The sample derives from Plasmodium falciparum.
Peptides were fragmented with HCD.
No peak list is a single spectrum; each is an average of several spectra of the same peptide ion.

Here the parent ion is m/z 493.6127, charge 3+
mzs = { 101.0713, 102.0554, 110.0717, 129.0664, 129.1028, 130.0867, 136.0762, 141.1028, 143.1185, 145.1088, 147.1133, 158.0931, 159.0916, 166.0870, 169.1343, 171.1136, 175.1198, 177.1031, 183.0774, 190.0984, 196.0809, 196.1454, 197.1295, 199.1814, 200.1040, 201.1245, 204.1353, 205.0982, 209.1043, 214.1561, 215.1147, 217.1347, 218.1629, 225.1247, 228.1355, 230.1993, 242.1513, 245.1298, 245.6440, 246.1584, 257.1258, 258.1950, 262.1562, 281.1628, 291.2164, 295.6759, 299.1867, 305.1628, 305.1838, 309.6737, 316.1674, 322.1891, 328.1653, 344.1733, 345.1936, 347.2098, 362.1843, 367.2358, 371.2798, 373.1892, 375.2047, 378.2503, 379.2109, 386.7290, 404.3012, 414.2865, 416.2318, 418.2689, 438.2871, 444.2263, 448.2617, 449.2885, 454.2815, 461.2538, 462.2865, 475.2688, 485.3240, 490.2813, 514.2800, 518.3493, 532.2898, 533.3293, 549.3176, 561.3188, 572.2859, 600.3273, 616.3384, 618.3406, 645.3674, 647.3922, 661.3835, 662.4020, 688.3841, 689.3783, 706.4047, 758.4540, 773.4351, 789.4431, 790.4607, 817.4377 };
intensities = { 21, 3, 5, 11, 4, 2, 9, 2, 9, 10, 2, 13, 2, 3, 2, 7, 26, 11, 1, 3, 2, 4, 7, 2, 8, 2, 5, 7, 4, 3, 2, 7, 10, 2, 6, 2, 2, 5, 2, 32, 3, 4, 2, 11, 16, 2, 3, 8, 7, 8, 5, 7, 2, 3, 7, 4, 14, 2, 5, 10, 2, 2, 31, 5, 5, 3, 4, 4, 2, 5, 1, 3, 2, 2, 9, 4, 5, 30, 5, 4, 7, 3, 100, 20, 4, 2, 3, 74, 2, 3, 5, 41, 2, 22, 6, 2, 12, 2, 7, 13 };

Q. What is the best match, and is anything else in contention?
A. (+144.10)-TPFAGAQLGLGFR [99%]

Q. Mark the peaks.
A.
| m/z | ion |
|---|---|
| 549.32 | y_5 |
| 618.34 | b_5 |
| 662.40 | y_6 |
| 246.16 | b_1 |
| 379.21 | y_3 |
| 490.28 | b_3 |
| 175.12 | y_1 |
| 689.38 | b_6 |
| 101.07 | imm. Q |
| 561.32 | b_4 |
| 362.18 | y_3-NH3 |
| 817.44 | b_7 |
| 158.09 | y_1-NH3 |
| 773.44 | y_7-NH3 |
| 177.10 | internal-GF-CO |
| 129.07 | internal-AG |
| 218.16 | a_1 |
| 145.11 | tag ion |
| 373.19 | internal-PFAG |
| 462.29 | a_3 |
| 143.12 | internal-LG-CO |
| 305.16 | y_2-NH3 |
| 200.10 | internal-AQ |
| 790.46 | y_7 |
| 532.29 | y_5-NH3 |
| 322.19 | y_2 |
| 217.13 | internal-PF-CO |
| 171.11 | internal-LG |
| 205.10 | internal-GF |
| 228.14 | internal-GLG |
| 661.38 | a_6 |
| 316.17 | internal-PFA |
| 245.13 | internal-PF |
| 444.23 | internal-PFAGA |
| 572.29 | internal-PFAGAQ |
| 475.27 | y_4-NH3 |
| 257.13 | internal-GAQ |
| 533.33 | a_4 |
| 214.16 | internal-QL-CO |
| 789.44 | a_7 |
| 600.33 | b_5-H2O |
| 242.15 | internal-QL |
| 375.20 | internal-GLGF |
| 328.17 | internal-AGAQ |

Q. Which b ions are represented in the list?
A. b1, b3, b4, b5, b6 and b7.

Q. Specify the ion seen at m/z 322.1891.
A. The peak at m/z 322.1891 comes from y_2, that is, the last 2 residues (FR), charge 1+.